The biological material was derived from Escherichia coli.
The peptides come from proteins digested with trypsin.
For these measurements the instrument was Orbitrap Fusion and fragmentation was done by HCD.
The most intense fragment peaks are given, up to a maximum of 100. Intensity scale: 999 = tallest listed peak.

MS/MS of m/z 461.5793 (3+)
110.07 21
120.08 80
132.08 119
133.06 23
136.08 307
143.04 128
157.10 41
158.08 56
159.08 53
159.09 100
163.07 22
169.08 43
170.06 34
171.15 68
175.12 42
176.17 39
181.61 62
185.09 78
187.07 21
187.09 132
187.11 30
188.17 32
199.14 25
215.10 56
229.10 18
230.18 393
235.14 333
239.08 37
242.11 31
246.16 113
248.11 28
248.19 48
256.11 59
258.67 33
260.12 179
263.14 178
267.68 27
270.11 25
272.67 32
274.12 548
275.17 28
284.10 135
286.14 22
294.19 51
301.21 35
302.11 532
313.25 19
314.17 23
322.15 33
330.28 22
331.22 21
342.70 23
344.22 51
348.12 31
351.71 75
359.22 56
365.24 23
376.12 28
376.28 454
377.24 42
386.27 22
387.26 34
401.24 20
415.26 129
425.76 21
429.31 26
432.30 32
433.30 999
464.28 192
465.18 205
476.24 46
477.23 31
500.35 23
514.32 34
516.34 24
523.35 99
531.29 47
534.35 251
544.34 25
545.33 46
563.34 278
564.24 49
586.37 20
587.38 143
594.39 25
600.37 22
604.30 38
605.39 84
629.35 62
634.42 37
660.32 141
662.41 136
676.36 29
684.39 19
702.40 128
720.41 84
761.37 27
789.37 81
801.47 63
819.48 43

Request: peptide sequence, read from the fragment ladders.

The precursor appears at m/z 461.5793 with charge 3+; its neutral mass is 1381.716 Da.

Take water plus a proton (19.018) as the start and read the y series from the C-terminus:
y1 376.28: +357.26 = K(+229.16)
y2 433.30: +57.02 = G
y3 534.35: +101.05 = T
y4 605.39: +71.04 = A
y5 720.41: +115.02 = D
y6 819.48: +99.07 = V
Beyond the last y ion, up to the whole peptide (MH+): 563.24 = a gap that this step does not resolve

With a proton (1.007) as the starting point, the b ladder from the N-terminus reads:
b2 302.11: +301.10 = possibly D + W (order not shown)
b3 465.18: +163.07 = Y
b4 564.24: +99.06 = V

What the steps support is <301.10>YVVDATGK(tmt); they leave the rest open.

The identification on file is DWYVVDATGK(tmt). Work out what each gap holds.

- DW: calculated 301.106, observed 301.10
Its calculated mass is 1381.708 Da, and the precursor gives 1381.716.

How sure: very high, 99%
Peaks accounted for:
mz,ion
433.30,y2+
274.12,a2+
302.11,b2+
376.28,y1+
235.14,int. YV-CO
136.08,imm. Y
534.35,y3+
465.18,b3+
263.14,int. YV
587.38,y4-H2O+
284.10,b2-H2O+
702.40,y5-H2O+
159.09,imm. W
605.39,y4+
720.41,y5+
351.71,y5-H2O++
171.15,int. VV-CO
801.47,y6-H2O+
215.10,int. VD
159.08,int. TG
294.19,y4-H2O++
564.24,b4+
819.48,y6+
258.67,y3-H2O++
477.23,int. YVVD
187.11,int. VD-CO
267.68,y3++
199.14,int. VV
516.34,y3-H2O+
187.07,int. DA
401.24,y6-H2O++